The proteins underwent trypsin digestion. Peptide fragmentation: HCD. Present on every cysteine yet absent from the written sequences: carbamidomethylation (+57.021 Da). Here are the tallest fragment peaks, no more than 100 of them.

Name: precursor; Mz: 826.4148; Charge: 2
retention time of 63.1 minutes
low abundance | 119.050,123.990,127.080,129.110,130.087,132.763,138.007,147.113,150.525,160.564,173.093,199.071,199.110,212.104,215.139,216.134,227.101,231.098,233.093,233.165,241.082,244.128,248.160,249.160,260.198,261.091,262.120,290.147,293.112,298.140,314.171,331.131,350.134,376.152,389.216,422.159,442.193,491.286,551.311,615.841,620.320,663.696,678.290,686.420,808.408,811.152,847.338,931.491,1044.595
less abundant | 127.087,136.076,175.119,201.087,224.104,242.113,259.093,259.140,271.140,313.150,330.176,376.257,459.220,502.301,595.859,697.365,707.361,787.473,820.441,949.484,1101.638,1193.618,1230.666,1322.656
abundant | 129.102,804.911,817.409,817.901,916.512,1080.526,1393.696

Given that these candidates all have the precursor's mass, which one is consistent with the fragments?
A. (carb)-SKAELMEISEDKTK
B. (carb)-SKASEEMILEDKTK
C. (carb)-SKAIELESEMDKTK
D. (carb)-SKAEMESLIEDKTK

A
Totals of matched b and y ions: 15 for A, 9 for B, 9 for C and 11 for D.

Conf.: very high, 98%
Peak identities:
prec-NH3(2+) 817.901
y9 1080.526
prec-H2O(2+) 817.409
y12 1393.696
y1-H2O 129.102
y6 707.361
b2 259.140
y8 949.484
y10 1193.618
y11 1322.656
y7 820.441
b3 330.176
b4 459.220
b2-NH3 242.113
int. AE 201.087
b3-NH3 313.150
y3 376.257
b4-NH3 442.193
int. AEL 314.171
y2 248.160
y1 147.113
y4 491.286
y8-H2O 931.491
y1-NH3 130.087
int. DK-CO 216.134
y5 620.320
int. DK 244.128
int. AE-CO 173.093
int. ME 261.091